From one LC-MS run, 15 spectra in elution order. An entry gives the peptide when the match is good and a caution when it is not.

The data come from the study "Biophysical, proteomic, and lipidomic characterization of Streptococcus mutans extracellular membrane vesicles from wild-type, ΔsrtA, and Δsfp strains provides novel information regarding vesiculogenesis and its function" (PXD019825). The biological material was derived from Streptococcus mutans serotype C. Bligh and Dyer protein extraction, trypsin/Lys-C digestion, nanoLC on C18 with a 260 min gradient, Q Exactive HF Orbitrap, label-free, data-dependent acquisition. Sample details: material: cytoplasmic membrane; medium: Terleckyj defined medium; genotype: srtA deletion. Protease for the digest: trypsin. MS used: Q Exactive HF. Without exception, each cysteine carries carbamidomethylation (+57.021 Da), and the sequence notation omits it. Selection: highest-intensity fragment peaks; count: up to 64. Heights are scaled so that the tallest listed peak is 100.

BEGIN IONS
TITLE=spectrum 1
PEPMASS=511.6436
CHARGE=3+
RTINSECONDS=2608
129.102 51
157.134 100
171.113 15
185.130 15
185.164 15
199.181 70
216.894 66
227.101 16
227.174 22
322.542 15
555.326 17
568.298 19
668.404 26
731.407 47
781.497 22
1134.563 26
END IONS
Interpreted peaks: y5 at 555.326; y6 at 668.404; y7 at 781.497; b2 at 185.130; y1-H2O at 129.102; a2 at 157.134
Best hit: AIPEKNVLLSHLAK
Conf.: 0.90
Precursor mass error: +0.2 ppm; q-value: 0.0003; Species: Streptococcus mutans

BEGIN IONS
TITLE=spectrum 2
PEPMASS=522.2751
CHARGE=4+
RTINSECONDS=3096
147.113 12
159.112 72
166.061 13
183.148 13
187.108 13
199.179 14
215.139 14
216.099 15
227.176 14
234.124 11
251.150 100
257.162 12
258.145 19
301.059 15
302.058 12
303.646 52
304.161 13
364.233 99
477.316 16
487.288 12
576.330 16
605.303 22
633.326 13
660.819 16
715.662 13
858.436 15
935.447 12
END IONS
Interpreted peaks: y1 at 147.113; y9 2+ at 605.303; b2 at 251.150; b3 at 364.233; b4 at 477.316; y2-H2O at 257.162; y2-NH3 at 258.145; y10-NH3 2+ at 660.819; internal LI-CO at 199.179; internal QS at 216.099; internal LI at 227.176
Best hit: LHLIGQSQTTFREWNQK
Conf.: 0.90
Precursor mass error: -2.0 ppm; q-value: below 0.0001; Species: Streptococcus mutans

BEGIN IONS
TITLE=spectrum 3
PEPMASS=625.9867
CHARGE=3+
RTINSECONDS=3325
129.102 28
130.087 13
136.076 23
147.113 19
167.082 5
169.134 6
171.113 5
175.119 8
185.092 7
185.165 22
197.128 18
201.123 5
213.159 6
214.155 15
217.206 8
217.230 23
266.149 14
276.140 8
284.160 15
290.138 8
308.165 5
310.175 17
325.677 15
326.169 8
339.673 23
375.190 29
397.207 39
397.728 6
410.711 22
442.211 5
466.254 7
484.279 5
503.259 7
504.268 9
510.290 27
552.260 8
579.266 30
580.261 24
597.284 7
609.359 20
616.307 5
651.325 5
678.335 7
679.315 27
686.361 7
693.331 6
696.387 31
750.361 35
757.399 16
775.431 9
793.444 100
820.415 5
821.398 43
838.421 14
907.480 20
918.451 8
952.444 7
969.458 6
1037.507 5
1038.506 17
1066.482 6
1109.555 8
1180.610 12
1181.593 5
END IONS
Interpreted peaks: y1 at 147.113; y2 at 310.175; y3 at 397.207; y4 at 510.290; y5 at 609.359; y6 at 696.387; y7 at 793.444; y8 at 907.480; y10 at 1109.555; y11 at 1180.610; b5 at 597.284; b8 at 838.421; b9 at 969.458; y1-H2O at 129.102; y1-NH3 at 130.087; y7-H2O at 775.431; b4-H2O at 442.211; b5-H2O at 579.266; b5-NH3 at 580.261; b5-H2O 2+ at 290.138; b6-H2O at 678.335; b6-NH3 at 679.315; b6-H2O 2+ at 339.673; b7-NH3 at 750.361; b7-H2O 2+ at 375.190; b8-H2O at 820.415; b8-NH3 at 821.398; b8-H2O 2+ at 410.711; b9-NH3 at 952.444; b10-NH3 at 1066.482; a2 at 214.155; internal PS-H2O at 167.082; internal VA at 171.113; internal PS at 185.092; internal VL-CO at 185.165; internal LS at 201.123; internal VL at 213.159; internal PSV-H2O at 266.149; internal PSV at 284.160; internal PSVLS at 484.279; immonium Y at 136.076
Best hit: QLAM[Oxidation]HVAAMNPSVLSYK
Conf.: 0.99
Precursor mass error: -0.0 ppm; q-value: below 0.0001; Species: Streptococcus mutans

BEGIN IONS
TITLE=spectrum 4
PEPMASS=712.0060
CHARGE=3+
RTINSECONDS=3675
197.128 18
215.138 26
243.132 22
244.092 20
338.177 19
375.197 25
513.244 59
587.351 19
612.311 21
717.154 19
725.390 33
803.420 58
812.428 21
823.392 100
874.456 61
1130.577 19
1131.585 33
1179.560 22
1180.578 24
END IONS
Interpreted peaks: y3 at 375.197; y5 at 587.351; y7 at 803.420; y8 at 874.456; b4 at 513.244; b5 at 612.311; b6 at 725.390; b7 at 812.428
Best hit: VFHEVLSM[Oxidation]DDAATDLVNNK
Conf.: 0.90
Precursor mass error: -4.1 ppm; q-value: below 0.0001; Species: Streptococcus mutans

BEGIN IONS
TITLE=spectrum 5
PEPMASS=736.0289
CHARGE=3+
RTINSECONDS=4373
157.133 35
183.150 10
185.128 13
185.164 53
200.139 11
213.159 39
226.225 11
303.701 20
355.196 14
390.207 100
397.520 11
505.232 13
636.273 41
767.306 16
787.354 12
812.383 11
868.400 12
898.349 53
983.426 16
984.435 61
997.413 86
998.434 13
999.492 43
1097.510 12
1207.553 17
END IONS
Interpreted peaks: y4 at 390.207; y5 at 505.232; y6 at 636.273; y7 at 767.306; y8 at 898.349; y9 at 997.413; y11 at 1207.553; b2 at 213.159; b9 at 999.492; a2 at 185.164; internal AK at 200.139
Best hit: LVETQDAKNPIVMMMDSGAR
Conf.: 0.90
Precursor mass error: +2.6 ppm; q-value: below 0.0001; Species: Streptococcus mutans

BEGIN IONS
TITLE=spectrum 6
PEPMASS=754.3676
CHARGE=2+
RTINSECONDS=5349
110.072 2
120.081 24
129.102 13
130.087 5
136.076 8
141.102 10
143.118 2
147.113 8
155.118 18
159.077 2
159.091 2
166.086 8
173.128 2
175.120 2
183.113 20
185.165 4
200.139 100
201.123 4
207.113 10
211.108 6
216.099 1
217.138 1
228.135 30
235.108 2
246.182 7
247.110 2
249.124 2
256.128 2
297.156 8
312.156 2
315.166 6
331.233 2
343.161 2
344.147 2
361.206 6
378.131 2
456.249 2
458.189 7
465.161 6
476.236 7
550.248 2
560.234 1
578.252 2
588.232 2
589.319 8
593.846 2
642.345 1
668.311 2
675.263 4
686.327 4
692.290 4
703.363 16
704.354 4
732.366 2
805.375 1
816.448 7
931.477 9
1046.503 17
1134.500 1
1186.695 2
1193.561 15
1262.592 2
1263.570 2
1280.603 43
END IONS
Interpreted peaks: y1 at 147.113; y2 at 246.182; y3 at 361.206; y4 at 476.236; y5 at 589.319; y6 at 703.363; y7 at 816.448; y8 at 931.477; y9 at 1046.503; y10 at 1193.561; y11 at 1280.603; b2 at 228.135; b3 at 315.166; b6 at 692.290; b7 at 805.375; y1-H2O at 129.102; y1-NH3 at 130.087; y11-H2O at 1262.592; y11-NH3 at 1263.570; b2-NH3 at 211.108; b3-H2O at 297.156; b5-NH3 at 560.234; b6-NH3 at 675.263; a2 at 200.139; internal IS-CO at 173.128; internal IS-H2O at 183.113; internal IS at 201.123; internal SF-CO at 207.113; internal SF at 235.108; internal DIN at 343.161; internal DDI at 344.147; internal FDD at 378.131; internal DINL at 456.249; internal DDIN at 458.189; internal SFDD at 465.161; immonium F at 120.081
Best hit: NISFDDINLDDVK
Conf.: 0.99
Precursor mass error: +0.3 ppm; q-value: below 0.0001; Species: Streptococcus mutans

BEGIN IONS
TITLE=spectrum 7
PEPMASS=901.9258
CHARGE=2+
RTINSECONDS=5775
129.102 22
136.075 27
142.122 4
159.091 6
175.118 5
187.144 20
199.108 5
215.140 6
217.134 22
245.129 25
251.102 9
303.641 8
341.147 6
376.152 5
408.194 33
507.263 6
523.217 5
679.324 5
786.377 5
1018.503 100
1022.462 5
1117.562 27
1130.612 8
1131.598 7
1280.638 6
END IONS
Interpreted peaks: y7 at 679.324; y10 at 1018.503; y11 at 1117.562; y12 at 1280.638; b3 at 376.152; b4 at 523.217; y1-H2O at 129.102; a2 at 251.102; internal PF-CO at 217.134; internal PF at 245.129; internal YPF at 408.194; internal PFYV at 507.263; immonium Y at 136.075
Best hit: DYPFYVPLEGTESTGK
Conf.: 0.90
Precursor mass error: -2.2 ppm; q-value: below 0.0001; Species: Streptococcus mutans

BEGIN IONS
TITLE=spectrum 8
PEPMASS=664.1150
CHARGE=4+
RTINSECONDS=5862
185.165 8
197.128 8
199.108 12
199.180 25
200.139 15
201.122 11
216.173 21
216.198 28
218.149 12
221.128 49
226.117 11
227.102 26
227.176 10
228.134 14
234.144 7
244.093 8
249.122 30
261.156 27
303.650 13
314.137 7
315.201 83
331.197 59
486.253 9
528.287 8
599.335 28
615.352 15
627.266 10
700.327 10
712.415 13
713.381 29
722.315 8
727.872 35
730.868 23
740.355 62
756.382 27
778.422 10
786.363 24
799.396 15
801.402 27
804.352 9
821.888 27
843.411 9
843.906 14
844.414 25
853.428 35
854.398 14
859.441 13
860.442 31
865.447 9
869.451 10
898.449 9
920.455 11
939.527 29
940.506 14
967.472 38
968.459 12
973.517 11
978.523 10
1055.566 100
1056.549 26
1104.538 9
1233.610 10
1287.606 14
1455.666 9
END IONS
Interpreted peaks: y2 at 218.149; y3 at 315.201; y8 at 859.441; y10 at 1055.566; y10 2+ at 528.287; y14 2+ at 727.872; y15 2+ at 801.402; b2 at 227.176; b5 at 599.335; b6 at 712.415; b8 at 939.527; y2-H2O at 200.139; y2-NH3 at 201.122; y9-H2O at 940.506; b4-NH3 2+ at 234.144; a2 at 199.180; internal IKED at 486.253
Best hit: IIKEDILNLFEAAQPVKDVSDPAK
Conf.: 0.90
Precursor mass error: -2.5 ppm; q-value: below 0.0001; Species: Streptococcus mutans

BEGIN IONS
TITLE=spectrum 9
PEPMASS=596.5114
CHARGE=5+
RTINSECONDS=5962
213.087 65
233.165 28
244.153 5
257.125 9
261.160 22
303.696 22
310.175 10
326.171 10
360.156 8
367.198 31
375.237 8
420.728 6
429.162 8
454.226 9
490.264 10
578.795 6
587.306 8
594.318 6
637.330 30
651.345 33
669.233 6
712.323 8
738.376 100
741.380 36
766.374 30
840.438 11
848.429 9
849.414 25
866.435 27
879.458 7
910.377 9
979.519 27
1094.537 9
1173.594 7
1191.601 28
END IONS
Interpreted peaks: y2 at 310.175; y3 at 367.198; y5 at 594.318; y6 at 651.345; y6 2+ at 326.171; y7 at 738.376; y8 at 866.435; y9 at 979.519; y9 2+ at 490.264; y10 at 1094.537; y11 at 1191.601; b7 at 741.380; b8 at 840.438; b8 2+ at 420.728; y8-H2O at 848.429; y8-NH3 at 849.414; y11-H2O at 1173.594; y11-H2O 2+ at 587.306; b5-H2O 2+ at 261.160; internal PD at 213.087; internal AGQ at 257.125; internal FPD at 360.156; internal PESD at 429.162; internal PDLQ at 454.226
Best hit: IKAPESDVAGQANVFIFPDLQSGNIGYK
Conf.: 0.90
Precursor mass error: +0.7 ppm; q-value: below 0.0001; Species: Streptococcus mutans

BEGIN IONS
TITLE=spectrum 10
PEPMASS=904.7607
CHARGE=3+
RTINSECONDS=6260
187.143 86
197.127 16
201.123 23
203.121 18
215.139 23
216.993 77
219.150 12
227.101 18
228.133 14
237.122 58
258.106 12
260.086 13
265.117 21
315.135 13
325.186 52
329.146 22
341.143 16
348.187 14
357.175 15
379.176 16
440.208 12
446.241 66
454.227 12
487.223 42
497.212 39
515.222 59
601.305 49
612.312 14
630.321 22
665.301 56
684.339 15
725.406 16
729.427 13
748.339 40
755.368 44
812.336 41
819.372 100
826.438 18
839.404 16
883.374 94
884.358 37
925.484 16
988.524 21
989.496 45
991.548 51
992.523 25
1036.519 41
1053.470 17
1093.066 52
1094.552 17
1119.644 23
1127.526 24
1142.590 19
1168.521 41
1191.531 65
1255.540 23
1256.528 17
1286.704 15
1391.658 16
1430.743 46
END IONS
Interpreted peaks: y3 at 379.176; y6 at 665.301; y7 at 812.336; y8 at 883.374; y10 at 1053.470; y11 at 1168.521; y12 at 1255.540; b3 at 258.106; b4 at 329.146; b5 at 515.222; b8 at 839.404; y6-CH4SO at 601.305; y7-CH4SO at 748.339; y8-CH4SO at 819.372; y12-CH4SO at 1191.531; y14-CH4SO at 1391.658; b5-H2O at 497.212; b11-NH3 at 1127.526; internal SDG at 260.086; internal PVQ at 325.186; internal DGIA at 357.175; internal PVQFGT at 630.321
Best hit: EAGAWPVQFGTITVSDGIAM[Oxidation]GTQGM[Oxidation]R
Conf.: 0.90
Precursor mass error: -3.0 ppm; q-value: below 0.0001; Species: Streptococcus mutans

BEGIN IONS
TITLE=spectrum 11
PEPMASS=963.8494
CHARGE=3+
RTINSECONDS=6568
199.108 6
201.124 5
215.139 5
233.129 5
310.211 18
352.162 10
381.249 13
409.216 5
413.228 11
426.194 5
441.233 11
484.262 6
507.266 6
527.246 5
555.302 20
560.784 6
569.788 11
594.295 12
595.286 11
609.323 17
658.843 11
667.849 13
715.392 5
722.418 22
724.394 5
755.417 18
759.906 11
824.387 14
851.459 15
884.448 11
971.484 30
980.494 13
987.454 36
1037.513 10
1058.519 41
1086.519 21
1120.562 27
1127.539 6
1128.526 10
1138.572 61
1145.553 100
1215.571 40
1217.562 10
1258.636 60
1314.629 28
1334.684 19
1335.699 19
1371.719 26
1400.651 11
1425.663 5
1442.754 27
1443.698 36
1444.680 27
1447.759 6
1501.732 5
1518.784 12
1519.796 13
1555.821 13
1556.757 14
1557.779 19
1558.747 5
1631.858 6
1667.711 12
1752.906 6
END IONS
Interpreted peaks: y3 at 413.228; y4 at 484.262; y5 at 555.302; y7 at 755.417; y8 at 884.448; y9 at 971.484; y10 at 1058.519; y11 at 1145.553; y12 at 1258.636; y13 at 1371.719; y14 at 1442.754; y15 at 1555.821; b4 at 409.216; b6 at 609.323; b7 at 722.418; b8 at 851.459; b9 at 980.494; b10 at 1037.513; b11 at 1138.572; b11 2+ at 569.788; b13 at 1334.684; b13 2+ at 667.849; b14 at 1447.759; b14 2+ at 724.394; b15 2+ at 759.906; y11-H2O at 1127.539; y11-NH3 at 1128.526; b11-H2O at 1120.562; b11-H2O 2+ at 560.784; b13-H2O 2+ at 658.843; b14-H2O 2+ at 715.392; internal TP at 199.108; internal IS at 201.124; internal TI at 215.139; internal PVL at 310.211; internal PVLA at 381.249
Best hit: HGTISLIEEGTPVLALISSSETVAAHTR
Conf.: 0.99
Precursor mass error: +0.7 ppm; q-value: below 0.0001; Species: Streptococcus mutans
Likely co-fragmented peptide: GNPTLEVEVYTESGAFGR (2+), giving y5 at 507.266; y6 at 594.295; y8 at 824.387; y9 at 987.454; y10 at 1086.519; y12 at 1314.629; y14 at 1556.757

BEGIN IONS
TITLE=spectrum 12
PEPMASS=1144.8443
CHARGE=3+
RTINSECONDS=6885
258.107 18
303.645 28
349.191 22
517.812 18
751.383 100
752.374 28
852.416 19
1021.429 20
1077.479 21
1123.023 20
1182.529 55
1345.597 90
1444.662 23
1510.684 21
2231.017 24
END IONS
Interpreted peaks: y3 at 349.191; y7 at 751.383; y8 at 852.416; y11 at 1182.529; y12 at 1345.597; y13 at 1444.662; b9 at 1021.429; y10-H2O at 1077.479; internal QE at 258.107
Best hit: NQFGNDMTISEMQEYSLVYSENTPAYAMAK
Conf.: 0.60
Other possibilities: none of these (prob. 0.40)

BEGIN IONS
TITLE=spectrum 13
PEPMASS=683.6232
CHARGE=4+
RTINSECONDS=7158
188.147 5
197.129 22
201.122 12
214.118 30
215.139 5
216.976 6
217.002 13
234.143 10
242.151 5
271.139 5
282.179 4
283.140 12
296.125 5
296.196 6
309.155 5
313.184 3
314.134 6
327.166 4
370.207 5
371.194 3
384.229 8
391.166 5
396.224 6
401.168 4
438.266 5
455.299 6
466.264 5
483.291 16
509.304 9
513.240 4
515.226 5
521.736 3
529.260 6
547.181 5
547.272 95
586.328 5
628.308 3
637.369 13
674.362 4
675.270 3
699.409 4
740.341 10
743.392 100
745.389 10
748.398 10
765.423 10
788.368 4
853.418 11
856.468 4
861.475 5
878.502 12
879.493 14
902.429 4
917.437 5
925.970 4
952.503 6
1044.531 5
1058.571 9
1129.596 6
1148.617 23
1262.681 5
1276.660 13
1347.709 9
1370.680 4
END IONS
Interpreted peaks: y2 at 234.143; y5 at 547.272; y7 at 743.392; y8 at 856.468; y10 at 1044.531; y13 at 1370.680; b2 at 214.118; b3 at 313.184; b4 at 370.207; b5 at 483.291; b8 at 765.423; b9 at 878.502; y5-H2O at 529.260; y12-H2O 2+ at 628.308; b5-NH3 at 466.264; b8-NH3 at 748.398; b9-NH3 at 861.475; a5 at 455.299; internal PV at 197.129; internal LQ at 242.151; internal NVG at 271.139; internal LPA at 282.179; internal PAN at 283.140; internal PSE-H2O at 296.125; internal PTQ-H2O at 309.155; internal PSE at 314.134; internal PTQ at 327.166; internal LPAN at 396.224; internal PSES at 401.168; internal PANLL at 509.304; internal PTQGM at 515.226
Best hit: VNVGLPANLLQIEPTQGMIPVPSESK
Conf.: 0.90
Precursor mass error: +0.4 ppm; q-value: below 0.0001; Species: Streptococcus mutans

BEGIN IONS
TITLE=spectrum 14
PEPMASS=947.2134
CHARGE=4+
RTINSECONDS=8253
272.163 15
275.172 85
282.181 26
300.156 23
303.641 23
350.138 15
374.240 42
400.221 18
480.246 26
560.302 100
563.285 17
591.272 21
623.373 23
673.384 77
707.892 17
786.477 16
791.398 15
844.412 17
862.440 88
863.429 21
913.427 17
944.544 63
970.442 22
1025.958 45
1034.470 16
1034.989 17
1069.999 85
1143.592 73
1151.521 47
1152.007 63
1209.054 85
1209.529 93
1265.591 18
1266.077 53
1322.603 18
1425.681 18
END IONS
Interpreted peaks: y3 at 275.172; y4 at 374.240; y6 at 560.302; y7 at 673.384; y8 at 786.477; y18 2+ at 970.442; y19 2+ at 1034.470; y20 2+ at 1069.999; y21 2+ at 1151.521; y22 2+ at 1209.054; y23 2+ at 1265.591; b3 at 272.163; b4 at 400.221; b5 at 563.285; b7 at 791.398; b8 at 862.440; b11 at 1143.592; y19-NH3 2+ at 1025.958; b8-H2O at 844.412; internal API at 282.181; internal LDA at 300.156; internal DYA at 350.138
Best hit: SLAQYLDAPIAIIDYAQDDDSSREEGYIIGEVAGK
Conf.: 0.99
Precursor mass error: -2.0 ppm; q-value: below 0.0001; Species: Streptococcus mutans

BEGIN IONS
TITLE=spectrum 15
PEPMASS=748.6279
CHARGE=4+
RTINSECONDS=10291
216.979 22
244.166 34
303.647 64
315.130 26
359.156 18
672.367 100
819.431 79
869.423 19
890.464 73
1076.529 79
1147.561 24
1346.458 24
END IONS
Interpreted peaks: y2 at 244.166; y6 at 672.367; y7 at 819.431; y8 at 890.464; y10 at 1076.529; y11 at 1147.561; b3 at 315.130; b8 at 869.423; internal TQE at 359.156
Best hit: ANEIELQALTQEIYDLAGEAFNINSPK
Conf.: 0.90
Precursor mass error: -1.6 ppm; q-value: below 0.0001; Species: Streptococcus mutans